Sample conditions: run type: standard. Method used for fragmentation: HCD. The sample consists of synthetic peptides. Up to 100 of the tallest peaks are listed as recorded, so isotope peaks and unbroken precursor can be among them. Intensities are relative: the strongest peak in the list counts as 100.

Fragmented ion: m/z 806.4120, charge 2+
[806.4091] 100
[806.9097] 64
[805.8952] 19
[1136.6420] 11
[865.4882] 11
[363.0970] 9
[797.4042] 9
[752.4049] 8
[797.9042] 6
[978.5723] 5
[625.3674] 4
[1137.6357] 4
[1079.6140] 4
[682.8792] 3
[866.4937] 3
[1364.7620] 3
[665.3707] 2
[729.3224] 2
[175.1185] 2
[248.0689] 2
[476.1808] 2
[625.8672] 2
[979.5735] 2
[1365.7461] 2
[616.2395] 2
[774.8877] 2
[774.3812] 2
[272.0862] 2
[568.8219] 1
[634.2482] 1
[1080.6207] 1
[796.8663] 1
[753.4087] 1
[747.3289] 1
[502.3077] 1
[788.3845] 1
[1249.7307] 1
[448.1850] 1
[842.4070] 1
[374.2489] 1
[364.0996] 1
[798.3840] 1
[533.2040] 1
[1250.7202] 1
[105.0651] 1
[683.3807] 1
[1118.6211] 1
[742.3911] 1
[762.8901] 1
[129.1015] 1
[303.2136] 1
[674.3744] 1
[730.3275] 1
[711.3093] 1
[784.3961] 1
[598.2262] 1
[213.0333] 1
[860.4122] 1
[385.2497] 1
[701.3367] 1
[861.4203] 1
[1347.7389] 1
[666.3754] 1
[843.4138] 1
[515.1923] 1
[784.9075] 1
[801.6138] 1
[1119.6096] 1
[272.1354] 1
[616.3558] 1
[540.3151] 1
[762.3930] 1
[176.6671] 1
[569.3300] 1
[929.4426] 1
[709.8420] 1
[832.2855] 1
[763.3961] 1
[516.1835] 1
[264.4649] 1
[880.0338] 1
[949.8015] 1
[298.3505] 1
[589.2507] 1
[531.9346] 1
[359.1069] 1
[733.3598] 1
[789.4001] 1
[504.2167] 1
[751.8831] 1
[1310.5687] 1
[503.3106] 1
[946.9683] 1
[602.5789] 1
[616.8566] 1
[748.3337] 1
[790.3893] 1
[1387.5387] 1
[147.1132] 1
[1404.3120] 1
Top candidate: SC[Carbamidomethyl]DLGTILSYQAKR
Probability: 99%
PTMs: carbamidomethylation on C2; Molecular formula: C68H114N20O23S; Calculated monoisotopic mass: 1610.8086 Da; Precursor error: +0.5 ppm; Share of listed intensity explained: 86%; Backbone bonds with an ion: 13 of 13; Observed mass: 1610.809 Da; Order not fixed by the main ion series: none
Assignments: 175.12 = y1; 248.07 = b2; 303.21 = y2; 363.10 = b3; 364.10 = b3 isotope; 374.25 = y3; 448.19 = a4; 476.18 = b4; 502.31 = y4; 503.31 = y4 isotope; 515.19 = b5-H2O; 533.20 = b5; 540.32 = y9^2; 568.82 = y10^2; 616.24 = b6-H2O; 616.36 = y11-H2O^2; 616.86 = y11-H2O^2 isotope; 625.37 = y11^2; 625.87 = y11^2 isotope; 634.25 = b6; 665.37 = y5; 666.38 = y5 isotope; 674.37 = y12-NH3^2; 682.88 = y12^2; 683.38 = y12^2 isotope; 729.32 = b7-H2O; 730.33 = b7-H2O isotope; 747.33 = b7; 748.33 = b7 isotope; 752.40 = y6; 753.41 = y6 isotope; 762.89 = y13^2; 763.40 = y13^2 isotope; 797.40 = precursor-H2O^2; 797.90 = precursor-H2O^2 isotope; 806.41 = precursor^2; 806.91 = precursor^2 isotope; 842.41 = b8-H2O; 843.41 = b8-H2O isotope; 860.41 = b8; 861.42 = b8 isotope; 865.49 = y7; 866.49 = y7 isotope; 929.44 = b9-H2O; 978.57 = y8; 979.57 = y8 isotope; 1079.61 = y9; 1080.62 = y9 isotope; 1118.62 = y10-H2O; 1119.61 = y10-NH3; 1136.64 = y10; 1137.64 = y10 isotope; 1249.73 = y11; 1347.74 = y12-NH3; 1364.76 = y12